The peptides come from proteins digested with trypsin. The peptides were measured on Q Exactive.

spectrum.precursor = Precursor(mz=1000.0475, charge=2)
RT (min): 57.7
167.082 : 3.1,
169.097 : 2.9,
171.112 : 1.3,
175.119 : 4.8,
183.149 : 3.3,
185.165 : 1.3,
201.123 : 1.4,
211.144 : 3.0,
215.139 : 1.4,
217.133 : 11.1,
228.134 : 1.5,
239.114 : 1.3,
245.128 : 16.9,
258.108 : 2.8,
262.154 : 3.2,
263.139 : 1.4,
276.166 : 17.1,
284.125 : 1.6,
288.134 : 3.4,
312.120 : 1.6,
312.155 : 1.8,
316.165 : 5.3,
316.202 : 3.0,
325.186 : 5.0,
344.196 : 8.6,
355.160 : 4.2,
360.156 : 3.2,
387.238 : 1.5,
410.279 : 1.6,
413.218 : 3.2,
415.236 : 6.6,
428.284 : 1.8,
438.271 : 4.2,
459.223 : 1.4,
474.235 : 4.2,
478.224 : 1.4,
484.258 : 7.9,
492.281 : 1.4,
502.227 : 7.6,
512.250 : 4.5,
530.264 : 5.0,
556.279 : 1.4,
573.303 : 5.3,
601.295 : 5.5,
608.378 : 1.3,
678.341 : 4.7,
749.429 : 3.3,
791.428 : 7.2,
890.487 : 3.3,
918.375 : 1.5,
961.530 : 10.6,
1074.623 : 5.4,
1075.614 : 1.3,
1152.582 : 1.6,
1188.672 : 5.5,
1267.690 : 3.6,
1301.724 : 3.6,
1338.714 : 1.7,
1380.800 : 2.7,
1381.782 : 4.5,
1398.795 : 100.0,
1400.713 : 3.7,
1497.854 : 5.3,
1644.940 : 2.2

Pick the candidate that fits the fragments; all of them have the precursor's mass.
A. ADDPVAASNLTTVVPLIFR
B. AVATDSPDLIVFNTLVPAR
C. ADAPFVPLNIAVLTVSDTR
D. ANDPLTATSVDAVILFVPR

Best fit: C
Count of matched b and y ions: 1 for A, 2 for B, 18 for C and 1 for D.

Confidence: 99%
Peak identities: internal-AP (169.097), internal-AV (171.112), y1 (175.119), internal-PL-CO (183.149), internal-TV (201.123), internal-PL (211.144), internal-LT (215.139), internal-PF-CO (217.133), internal-LN (228.134), internal-PF (245.128), b3 (258.108), y2 (276.166), internal-DAP (284.125), internal-APF (316.165), internal-PLN (325.186), internal-PFV (344.196), b4 (355.160), internal-APFV (415.236), internal-PLNI (438.271), a5 (474.235), y4 (478.224), b5 (502.227), a6 (573.303), b6 (601.295), internal-PLNIAV (608.378), y6 (678.341), y14 2+ (749.429), y7 (791.428), y8 (890.487), y9 (961.530), y10 (1074.623), y11 (1188.672), y12 (1301.724), y13-H2O (1380.800), y13-NH3 (1381.782), y13 (1398.795), y14 (1497.854), y15 (1644.940)